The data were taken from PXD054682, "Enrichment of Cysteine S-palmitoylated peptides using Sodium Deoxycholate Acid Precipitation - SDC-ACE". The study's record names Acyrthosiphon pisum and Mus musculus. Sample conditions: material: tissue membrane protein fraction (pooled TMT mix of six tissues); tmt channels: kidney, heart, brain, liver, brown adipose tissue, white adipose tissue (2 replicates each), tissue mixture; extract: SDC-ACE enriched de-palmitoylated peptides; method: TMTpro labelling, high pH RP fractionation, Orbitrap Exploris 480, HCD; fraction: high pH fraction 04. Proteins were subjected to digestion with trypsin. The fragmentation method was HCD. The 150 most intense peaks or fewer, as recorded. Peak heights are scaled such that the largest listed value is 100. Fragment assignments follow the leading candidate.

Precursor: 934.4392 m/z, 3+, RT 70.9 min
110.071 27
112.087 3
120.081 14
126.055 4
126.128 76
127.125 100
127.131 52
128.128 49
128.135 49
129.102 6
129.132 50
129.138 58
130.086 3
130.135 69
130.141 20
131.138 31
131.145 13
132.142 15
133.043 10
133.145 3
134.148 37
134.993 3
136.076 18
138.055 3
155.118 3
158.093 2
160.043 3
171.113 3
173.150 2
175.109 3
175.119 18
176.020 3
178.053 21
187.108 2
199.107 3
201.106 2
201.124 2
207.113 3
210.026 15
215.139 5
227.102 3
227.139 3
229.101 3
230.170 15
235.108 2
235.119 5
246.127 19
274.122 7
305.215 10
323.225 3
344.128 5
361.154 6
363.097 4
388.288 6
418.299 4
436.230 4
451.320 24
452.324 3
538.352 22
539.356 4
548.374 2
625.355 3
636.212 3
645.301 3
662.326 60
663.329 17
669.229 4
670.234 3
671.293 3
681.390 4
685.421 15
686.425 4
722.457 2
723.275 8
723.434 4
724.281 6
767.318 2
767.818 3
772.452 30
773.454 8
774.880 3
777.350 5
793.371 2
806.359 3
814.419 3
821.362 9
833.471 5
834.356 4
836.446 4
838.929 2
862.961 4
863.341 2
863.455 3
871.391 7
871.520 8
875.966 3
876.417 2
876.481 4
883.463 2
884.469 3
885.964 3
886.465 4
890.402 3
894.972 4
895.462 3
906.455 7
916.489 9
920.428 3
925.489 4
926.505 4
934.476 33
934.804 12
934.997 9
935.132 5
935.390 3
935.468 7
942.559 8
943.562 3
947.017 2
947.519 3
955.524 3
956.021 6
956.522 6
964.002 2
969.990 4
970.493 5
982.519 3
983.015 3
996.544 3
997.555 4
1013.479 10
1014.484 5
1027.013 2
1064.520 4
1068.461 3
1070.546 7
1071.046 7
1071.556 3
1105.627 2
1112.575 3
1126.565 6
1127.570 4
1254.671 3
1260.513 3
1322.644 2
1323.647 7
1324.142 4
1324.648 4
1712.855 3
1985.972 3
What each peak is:
ion	m/z
imm R-NH3	112.087
imm F	120.081
reporter	126.128
reporter	127.125
reporter	127.131
reporter	128.128
reporter	128.135
reporter	129.132
reporter	129.138
reporter	130.135
reporter	130.141
reporter	131.138
reporter	131.145
reporter	132.142
imm C(cam)	133.043
reporter	133.145
reporter	134.148
imm Y	136.076
a2	246.127
b2	274.122
whole tag	305.215
b3	361.154
internal-SC(+57.02)D	363.097
y1	451.320
y1 isotope	452.324
y2	538.352
y2 isotope	539.356
b5	636.212
internal-PERC(+57.02)Q	671.293
y3	685.421
y3 isotope	686.425
b12++	767.318
b12++ isotope	767.818
y4	772.452
y4 isotope	773.454
internal-PERC(+57.02)QY	834.356
b7	863.341
y5	871.520
y6	942.559
y6 isotope	943.562
y13++	969.990
y13++ isotope	970.493
y14++	1027.013
y7	1105.627
Top candidate: C(+57.02)LSC(+57.02)DLNPERC(+57.02)QYYAVSFSK(+304.21)
Probability: 99%
Formula: C114[13C]7H186N30[15N]2O38S3; Theoretical neutral mass: 2800.2943 Da; Bonds covered: 13 of 19; Neutral mass: 2800.296 Da; Order not shown by the fragments: C1-L2, C4-D5, P8-Q12